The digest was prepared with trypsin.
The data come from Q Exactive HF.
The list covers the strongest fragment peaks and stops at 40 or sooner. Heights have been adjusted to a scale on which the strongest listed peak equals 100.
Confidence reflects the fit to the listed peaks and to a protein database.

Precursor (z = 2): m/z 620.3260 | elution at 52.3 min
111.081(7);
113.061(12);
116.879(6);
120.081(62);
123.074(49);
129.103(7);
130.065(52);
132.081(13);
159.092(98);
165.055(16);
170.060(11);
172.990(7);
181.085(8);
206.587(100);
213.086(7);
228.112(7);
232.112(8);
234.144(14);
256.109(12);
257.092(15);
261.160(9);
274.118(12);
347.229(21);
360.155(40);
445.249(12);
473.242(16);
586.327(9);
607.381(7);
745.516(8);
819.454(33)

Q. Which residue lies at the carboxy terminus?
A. Lysine (K)

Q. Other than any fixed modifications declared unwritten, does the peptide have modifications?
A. No, none to report.

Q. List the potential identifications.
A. WSFPDFLLSK (99%)

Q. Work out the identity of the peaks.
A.
| m/z | ion |
|---|---|
| 120.081 | imm(F) |
| 129.103 | y1-H2O |
| 159.092 | imm(W) |
| 234.144 | y2 |
| 256.109 | b2-H2O |
| 274.118 | b2 |
| 347.229 | y3 |
| 360.155 | int FPD |
| 473.242 | int PDFL |
| 586.327 | int PDFLL |
| 607.381 | y5 |
| 819.454 | y7 |

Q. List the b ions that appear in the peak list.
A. b2.